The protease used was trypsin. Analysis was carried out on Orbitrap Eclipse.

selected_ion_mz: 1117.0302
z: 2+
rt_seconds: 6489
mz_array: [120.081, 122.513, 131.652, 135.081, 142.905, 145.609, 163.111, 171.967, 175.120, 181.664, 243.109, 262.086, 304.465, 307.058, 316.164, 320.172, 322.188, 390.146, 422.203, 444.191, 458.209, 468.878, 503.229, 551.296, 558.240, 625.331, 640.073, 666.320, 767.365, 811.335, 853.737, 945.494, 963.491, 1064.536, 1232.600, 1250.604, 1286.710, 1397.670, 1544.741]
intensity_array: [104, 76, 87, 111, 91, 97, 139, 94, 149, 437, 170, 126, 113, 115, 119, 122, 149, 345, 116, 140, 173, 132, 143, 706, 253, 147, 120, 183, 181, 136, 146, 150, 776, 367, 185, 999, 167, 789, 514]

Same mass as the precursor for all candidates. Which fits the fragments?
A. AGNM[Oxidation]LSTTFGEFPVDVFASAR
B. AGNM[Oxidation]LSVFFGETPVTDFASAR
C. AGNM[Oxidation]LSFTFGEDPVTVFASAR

Choice B, AGNM[Oxidation]LSVFFGETPVTDFASAR. The number of matched b and y ions is 5 for A, 12 for B and 5 for C.

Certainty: 0.99
Annotation:
120.081	Imm-F
175.120	y1
243.109	b3
262.086	int. NM[Oxidation]
316.164	y3-NH3
390.146	b4
503.229	b5
551.296	y5
625.331	b7-CH4SO
666.320	y6
767.365	y7
963.491	y9
1064.536	y10
1232.600	y12-H2O
1250.604	y12
1397.670	y13
1544.741	y14